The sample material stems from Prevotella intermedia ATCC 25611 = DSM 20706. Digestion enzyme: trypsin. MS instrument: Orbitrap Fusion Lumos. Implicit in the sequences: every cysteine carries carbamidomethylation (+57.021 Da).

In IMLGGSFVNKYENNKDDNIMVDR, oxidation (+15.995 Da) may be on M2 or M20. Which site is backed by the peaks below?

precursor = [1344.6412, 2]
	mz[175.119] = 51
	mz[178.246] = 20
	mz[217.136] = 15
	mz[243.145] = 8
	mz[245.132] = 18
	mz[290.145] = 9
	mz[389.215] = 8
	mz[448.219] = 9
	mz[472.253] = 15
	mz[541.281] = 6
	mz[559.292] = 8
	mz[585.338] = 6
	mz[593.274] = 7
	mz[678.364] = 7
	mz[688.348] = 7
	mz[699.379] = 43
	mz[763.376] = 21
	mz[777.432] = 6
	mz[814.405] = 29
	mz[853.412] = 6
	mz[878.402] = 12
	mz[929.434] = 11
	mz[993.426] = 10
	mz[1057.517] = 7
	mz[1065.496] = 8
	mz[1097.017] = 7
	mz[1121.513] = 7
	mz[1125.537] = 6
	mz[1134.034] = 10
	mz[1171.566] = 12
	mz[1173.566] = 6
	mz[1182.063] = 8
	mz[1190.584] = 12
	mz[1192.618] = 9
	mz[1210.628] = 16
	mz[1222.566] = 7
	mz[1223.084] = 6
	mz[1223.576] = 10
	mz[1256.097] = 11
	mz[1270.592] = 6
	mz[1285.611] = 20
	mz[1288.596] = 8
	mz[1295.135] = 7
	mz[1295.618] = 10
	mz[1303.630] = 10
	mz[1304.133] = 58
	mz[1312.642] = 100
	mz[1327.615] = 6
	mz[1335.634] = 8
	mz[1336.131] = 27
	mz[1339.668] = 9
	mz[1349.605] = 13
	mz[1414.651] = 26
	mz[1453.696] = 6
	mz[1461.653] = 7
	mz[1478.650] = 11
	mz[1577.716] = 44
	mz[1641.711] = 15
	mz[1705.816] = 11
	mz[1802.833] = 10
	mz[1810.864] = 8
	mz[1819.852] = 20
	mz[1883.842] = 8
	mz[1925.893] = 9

The modification sits at M20, so the peptide is IMLGGSFVNKYENNKDDNIM[Oxidation]VDR. M20, not M2, is consistent with b2 at 245.132, y6 at 763.376 and b11 at 1210.628.

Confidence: high
Fragment ions: y1 175.119 | y2 290.145 | y3 389.215 | y6 763.376 | y7 878.402 | y8 993.426 | y9 1121.513 | y11 1349.605 | y12 1478.650 | y13 1641.711 | y15 1883.842 | y17++ 1065.496 | y21++ 1222.566 | b2 245.132 | b5 472.253 | b6 559.292 | b11 1210.628 | b12 1339.668 | b13 1453.696 | b16 1810.864 | b17 1925.893 | y6-CH4SO 699.379 | y7-CH4SO 814.405 | y8-CH4SO 929.434 | y9-CH4SO 1057.517 | y10-CH4SO 1171.566 | y11-CH4SO 1285.611 | y12-CH4SO 1414.651 | y13-CH4SO 1577.716 | y14-CH4SO 1705.816 | y15-CH4SO 1819.852 | b6-H2O 541.281 | b7-H2O 688.348 | b11-H2O 1192.618 | a2 217.136 | precursor-CH4SO++ 1312.642 | precursor-H2O++ 1335.634 | precursor-NH3++ 1336.131 | internal SFVN 448.219